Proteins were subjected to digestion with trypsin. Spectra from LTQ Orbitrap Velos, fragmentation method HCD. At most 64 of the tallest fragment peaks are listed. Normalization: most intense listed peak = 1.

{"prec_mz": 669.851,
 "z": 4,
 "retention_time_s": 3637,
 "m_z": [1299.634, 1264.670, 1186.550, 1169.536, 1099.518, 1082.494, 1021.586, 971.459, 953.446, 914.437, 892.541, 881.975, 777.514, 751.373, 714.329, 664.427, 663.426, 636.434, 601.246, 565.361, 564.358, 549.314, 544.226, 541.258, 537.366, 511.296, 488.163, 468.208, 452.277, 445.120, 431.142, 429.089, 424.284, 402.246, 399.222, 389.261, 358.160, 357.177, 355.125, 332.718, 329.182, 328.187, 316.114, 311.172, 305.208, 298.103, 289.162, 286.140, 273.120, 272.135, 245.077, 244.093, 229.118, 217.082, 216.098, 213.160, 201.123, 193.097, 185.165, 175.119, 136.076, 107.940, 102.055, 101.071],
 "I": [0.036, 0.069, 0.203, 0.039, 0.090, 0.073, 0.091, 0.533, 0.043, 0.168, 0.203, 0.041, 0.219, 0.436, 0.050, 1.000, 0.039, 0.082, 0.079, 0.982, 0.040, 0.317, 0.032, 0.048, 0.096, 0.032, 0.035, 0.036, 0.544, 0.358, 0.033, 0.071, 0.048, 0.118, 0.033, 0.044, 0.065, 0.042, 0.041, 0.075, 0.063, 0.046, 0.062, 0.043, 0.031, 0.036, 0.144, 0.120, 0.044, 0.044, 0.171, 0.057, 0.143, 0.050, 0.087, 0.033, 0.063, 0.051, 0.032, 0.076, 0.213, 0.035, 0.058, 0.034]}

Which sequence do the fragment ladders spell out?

The precursor appears at m/z 669.851 with charge 4+; its neutral mass is 2675.375 Da.

y series from the C-terminal end, starting value H2O + H+ (19.018):
y1 175.119: +156.101 = R
y2 289.162: +114.043 = N
y3 402.246: +113.084 = L/I
y4 549.314: +147.068 = F
y6 751.373: +202.059 = possibly A + M, or D + S (order not shown)
y7 914.437: +163.064 = Y
y8 971.459: +57.022 = G
y9 1099.518: +128.059 = Q
y10 1186.550: +87.032 = S
y11 1299.634: +113.084 = L/I
Last y ion to MH+: 1376.75 = unidentified residues

b ions in order from the N-terminus, measured from a proton (1.007):
b1 452.277: +451.270 = F with the terminal +304.21
b2 565.361: +113.084 = L/I
b3 664.427: +99.066 = V
b4 777.514: +113.087 = L/I
b5 892.541: +115.027 = D
b6 1021.586: +129.045 = E
b? 1264.670: +243.084 = possibly D + Q, or E + N, or G + W (order not shown)

Between the cleavages of b 1264.670 and y 1299.634, by the precursor mass: 113.09 = L/I

Sequence with mass gaps: (+304.21)-FLVLDE[243.084 Da]LLSQGY[202.059 Da]FLNR. Read L as L or I.

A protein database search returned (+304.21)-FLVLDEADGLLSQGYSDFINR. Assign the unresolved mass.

ADG accounts for the 243.084 gap (calc. 243.086).
SD accounts for the 202.059 gap (calc. 202.059).
The peptide's calculated mass is 2675.375 Da.

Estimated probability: 99%
Fragment ions: b3 (664.43), b2 (565.36), b1 (452.28), y8 (971.46), y6 (751.37), y4 (549.31), b4 (777.51), immonium Y (136.08), y10 (1186.55), b5 (892.54), internal DE (245.08), y7 (914.44), y2 (289.16), internal LD (229.12), internal DGL (286.14), y3 (402.25), a2 (537.37), b6 (1021.59), y9 (1099.52), internal SQ (216.10), a3 (636.43), y1 (175.12), y9-NH3 (1082.49), b9 (1264.67), internal LDE (358.16), internal LS (201.12), internal LSQ (329.18), internal DEA (316.11), immonium E (102.06), internal ADG (244.09), internal DE-CO (217.08), y9-H2O++ (541.26), a1 (424.28), internal VLD (328.19), y2-NH3 (272.14), internal SQG (273.12), internal LSQ-H2O (311.17), y8-H2O (953.45), internal ADGL (357.18), y11 (1299.63), internal DEA-H2O (298.10), immonium Q (101.07), internal LV (213.16), internal DGLL (399.22), internal DEAD (431.14), internal LV-CO (185.17), cleaved tag (305.21)